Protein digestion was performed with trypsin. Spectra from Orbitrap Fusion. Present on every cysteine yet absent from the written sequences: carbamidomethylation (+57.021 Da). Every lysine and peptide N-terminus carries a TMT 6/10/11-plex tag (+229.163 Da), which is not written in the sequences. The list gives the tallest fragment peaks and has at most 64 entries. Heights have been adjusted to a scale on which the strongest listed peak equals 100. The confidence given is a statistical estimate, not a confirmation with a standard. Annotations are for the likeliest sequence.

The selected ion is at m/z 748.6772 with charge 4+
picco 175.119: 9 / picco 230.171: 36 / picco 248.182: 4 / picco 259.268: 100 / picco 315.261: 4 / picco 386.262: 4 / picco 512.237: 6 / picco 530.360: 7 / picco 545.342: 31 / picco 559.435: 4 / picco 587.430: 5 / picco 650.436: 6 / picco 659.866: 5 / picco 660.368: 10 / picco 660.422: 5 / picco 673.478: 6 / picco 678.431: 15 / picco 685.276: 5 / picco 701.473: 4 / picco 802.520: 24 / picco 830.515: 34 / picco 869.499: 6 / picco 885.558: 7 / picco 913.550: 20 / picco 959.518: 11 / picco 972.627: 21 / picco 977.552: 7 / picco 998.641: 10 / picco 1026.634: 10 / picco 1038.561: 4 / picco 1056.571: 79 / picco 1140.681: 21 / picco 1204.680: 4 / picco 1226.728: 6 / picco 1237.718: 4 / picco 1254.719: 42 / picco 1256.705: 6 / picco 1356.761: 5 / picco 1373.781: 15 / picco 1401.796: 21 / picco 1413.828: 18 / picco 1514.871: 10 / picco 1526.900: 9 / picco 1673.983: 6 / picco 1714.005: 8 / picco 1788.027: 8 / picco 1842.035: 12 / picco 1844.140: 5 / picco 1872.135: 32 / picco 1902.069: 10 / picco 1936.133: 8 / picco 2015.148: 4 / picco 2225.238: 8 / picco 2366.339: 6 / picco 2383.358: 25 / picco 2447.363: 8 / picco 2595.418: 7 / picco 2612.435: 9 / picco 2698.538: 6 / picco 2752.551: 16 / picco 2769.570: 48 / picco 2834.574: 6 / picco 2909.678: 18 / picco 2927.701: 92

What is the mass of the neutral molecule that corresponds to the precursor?
Computed: 2990.680 Da. Method: (m/z − 1.00728) × 4.

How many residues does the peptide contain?
20 residues in total.

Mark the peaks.
175.119	y_1
230.171	tag ion
512.237	int. PGLED
545.342	y_5
559.435	a_1
587.430	b_1
659.866	b_7^2
660.368	y_6
673.478	a_2
701.473	b_2
802.520	a_3
830.515	b_3
913.550	b_4-CH4SO
959.518	y_9
977.552	b_4
1026.634	b_5-CH4SO
1038.561	y_10-H2O
1056.571	y_10
1140.681	b_6-CH4SO
1204.680	b_6
1254.719	b_7-CH4SO
1401.796	b_8-CH4SO
1413.828	y_11
1514.871	b_9-CH4SO
1673.983	y_13
1788.027	y_14
1872.135	b_10-CH4SO
1902.069	y_15
1936.133	b_10
2015.148	y_16
2383.358	b_15-CH4SO
2447.363	b_15

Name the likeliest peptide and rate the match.
#1 KNEM[Oxidation]INNFIKPGLEDLAVSR (99%)

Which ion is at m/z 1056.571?
m/z 1056.571 is labelled y_10, which refers to the last 10 residues (PGLEDLAVSR), charge 1+.